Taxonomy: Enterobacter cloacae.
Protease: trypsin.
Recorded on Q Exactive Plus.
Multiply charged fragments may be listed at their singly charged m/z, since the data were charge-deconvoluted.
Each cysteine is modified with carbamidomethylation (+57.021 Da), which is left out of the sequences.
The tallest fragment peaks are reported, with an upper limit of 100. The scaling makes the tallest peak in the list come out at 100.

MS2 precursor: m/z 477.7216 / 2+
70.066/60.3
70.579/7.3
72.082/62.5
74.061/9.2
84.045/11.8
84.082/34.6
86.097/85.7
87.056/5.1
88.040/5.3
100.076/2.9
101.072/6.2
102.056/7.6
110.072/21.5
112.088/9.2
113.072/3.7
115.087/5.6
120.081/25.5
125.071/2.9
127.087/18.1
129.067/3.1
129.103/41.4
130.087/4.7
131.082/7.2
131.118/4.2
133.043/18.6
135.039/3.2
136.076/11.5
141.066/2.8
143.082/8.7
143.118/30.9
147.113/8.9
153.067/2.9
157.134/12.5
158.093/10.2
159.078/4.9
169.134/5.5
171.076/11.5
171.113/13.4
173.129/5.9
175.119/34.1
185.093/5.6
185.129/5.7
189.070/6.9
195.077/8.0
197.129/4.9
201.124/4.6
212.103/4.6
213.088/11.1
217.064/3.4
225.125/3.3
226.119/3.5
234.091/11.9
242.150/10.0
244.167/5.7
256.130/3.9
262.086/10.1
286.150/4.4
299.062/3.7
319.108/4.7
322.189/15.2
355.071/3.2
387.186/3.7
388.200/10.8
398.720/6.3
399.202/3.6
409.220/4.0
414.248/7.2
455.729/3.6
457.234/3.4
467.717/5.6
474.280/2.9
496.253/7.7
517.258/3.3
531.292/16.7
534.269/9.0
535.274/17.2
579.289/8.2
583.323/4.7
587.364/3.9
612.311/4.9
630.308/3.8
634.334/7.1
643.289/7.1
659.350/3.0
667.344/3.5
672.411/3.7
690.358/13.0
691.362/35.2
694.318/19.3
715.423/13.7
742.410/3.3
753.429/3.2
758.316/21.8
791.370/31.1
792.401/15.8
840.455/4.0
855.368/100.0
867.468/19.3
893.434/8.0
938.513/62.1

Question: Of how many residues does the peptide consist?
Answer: Residues: 8.

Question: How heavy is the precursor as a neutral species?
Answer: 953.429 Da [(m/z − 1.00728) × 2].

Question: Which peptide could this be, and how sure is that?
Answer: VPDM(ox)SAYR, probability 99%

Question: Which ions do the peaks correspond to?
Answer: P immonium = 70.066, V immonium = 72.082, D immonium = 88.040, R-NH3 immonium = 112.088, Y immonium = 136.076, y_1-NH3 = 158.093, a_2 = 169.134, y_1 = 175.119, b_2 = 197.129, y_3 = 409.220, y_4 = 496.253, y_5-CH4SO = 579.289, y_5 = 643.289, y_6-CH4SO = 694.318, y_6 = 758.316, y_7-CH4SO = 791.370, y_7 = 855.368